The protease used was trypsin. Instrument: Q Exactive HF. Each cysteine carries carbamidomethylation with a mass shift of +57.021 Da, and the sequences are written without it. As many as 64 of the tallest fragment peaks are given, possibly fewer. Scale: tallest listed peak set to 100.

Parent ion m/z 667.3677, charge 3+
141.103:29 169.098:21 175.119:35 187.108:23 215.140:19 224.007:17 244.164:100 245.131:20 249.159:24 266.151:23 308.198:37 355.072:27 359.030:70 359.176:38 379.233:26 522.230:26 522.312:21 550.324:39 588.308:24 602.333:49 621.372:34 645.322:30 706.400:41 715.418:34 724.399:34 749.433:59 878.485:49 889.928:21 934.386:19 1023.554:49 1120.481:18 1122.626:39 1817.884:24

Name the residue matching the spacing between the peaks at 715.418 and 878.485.
The residue matching the gap of 163.067 is tyrosine (Y), residue mass 163.063.

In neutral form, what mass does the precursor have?
Result 1999.081 Da; calc: (m/z − 1.00728) × 3.

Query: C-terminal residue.
Residue: lysine (K).

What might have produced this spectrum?
1) APPLPFTIADVYLMNIPK - firm

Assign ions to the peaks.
{"a2+": 141.103, "b2+": 169.098, "internal TI": 215.140, "y2+": 244.164, "internal PF": 245.131, "b3+": 266.151, "internal PPL": 308.198, "internal LMN": 359.176, "b4+": 379.233, "y5+": 602.333, "internal PFTIAD": 645.322, "b7-H2O+": 706.400, "y6+": 715.418, "b7+": 724.399, "y7+": 878.485, "b10+": 1023.554, "b11+": 1122.626}